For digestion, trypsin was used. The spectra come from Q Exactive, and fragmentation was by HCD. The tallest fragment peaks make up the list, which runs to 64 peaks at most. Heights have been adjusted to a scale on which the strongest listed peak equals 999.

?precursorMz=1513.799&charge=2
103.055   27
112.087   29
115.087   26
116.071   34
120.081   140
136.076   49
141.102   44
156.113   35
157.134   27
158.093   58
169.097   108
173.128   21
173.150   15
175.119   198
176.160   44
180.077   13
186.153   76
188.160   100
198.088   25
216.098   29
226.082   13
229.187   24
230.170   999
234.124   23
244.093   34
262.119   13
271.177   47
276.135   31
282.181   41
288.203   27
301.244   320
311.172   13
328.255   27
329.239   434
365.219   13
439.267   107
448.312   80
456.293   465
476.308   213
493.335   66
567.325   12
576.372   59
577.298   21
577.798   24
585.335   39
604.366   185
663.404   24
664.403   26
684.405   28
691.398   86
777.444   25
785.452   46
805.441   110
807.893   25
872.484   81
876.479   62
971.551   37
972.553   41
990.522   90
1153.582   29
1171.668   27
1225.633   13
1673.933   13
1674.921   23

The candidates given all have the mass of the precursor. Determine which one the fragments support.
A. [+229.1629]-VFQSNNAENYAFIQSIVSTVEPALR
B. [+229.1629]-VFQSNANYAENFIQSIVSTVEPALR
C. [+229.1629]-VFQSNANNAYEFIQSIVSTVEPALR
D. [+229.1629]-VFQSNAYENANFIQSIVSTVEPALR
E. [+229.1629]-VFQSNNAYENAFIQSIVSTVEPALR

Answer: B
Matched b and y ions: 15 for A, 18 for B, 16 for C, 16 for D and 16 for E.

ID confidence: secure, 99%
Peak identities: y1 (175.119); y2 (288.203); y4 (456.293); y5 (585.335); y6 (684.405); y7 (785.452); y8 (872.484); y9 (971.551); y11 (1171.668); y15 (1673.933); b1 (329.239); b2 (476.308); b3 (604.366); b4 (691.398); b5 (805.441); b6 (876.479); b7 (990.522); b8 (1153.582); y1-NH3 (158.093); y2-NH3 (271.177); y4-NH3 (439.267); y5-H2O (567.325); a1 (301.244); a2 (448.312); a3 (576.372); a4 (663.404); a5 (777.444); PA-CO internal (141.102); PA internal (169.097); QS-H2O internal (198.088); QS internal (216.098); EN-H2O internal (226.082); NF-CO internal (234.124); EN internal (244.093); NF internal (262.119); FQ internal (276.135); PAL internal (282.181); imm R-NH3 (112.087); imm F (120.081); imm Y (136.076); intact tag (230.170); y9 isotope (972.553)